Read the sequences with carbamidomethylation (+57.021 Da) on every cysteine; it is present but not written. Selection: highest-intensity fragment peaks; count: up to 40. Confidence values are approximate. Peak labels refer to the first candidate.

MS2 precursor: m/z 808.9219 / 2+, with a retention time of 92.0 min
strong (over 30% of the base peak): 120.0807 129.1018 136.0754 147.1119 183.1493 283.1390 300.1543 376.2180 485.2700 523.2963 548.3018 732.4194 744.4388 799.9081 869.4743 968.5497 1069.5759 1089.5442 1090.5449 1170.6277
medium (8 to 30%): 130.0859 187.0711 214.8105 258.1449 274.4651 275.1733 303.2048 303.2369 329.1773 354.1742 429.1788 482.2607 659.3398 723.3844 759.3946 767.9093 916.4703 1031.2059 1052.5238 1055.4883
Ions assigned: 147.11 y1+ +K | 275.17 y2+ +Q | 376.22 y3+ +T | 548.30 y5+ +TA | 732.42 y7+ +AI | 869.47 y8+ +H | 968.55 y9+ +V | 1170.63 y11+ +TT | 659.34 y12++ +M(ox) | 187.07 b2+ +EG | 300.15 b3+ +L | 129.10 y1-H2O+ | 130.09 y1-NH3+ | 258.14 y2-NH3+ | 429.18 b4-H2O+ | 799.91 precursor-H2O++
Ranked matches:
1) EGLM(ox)TTVHAITATQK (99%)
Mods: oxidation on M4
Calculated mass: 1615.8240 Da
Precursor mass error: +3.3 ppm
Backbone bonds with an ion: 10 of 14
Protein's organism: Homo sapiens
Cleavage: one end was not made by the enzyme
Residues whose order the peaks leave open: E1-G2, A9-I10, T11-A12

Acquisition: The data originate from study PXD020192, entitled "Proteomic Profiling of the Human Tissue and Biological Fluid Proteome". Organism: Homo sapiens. Proteins were cut into peptides with trypsin. Run on Q Exactive HF, fragmented with HCD.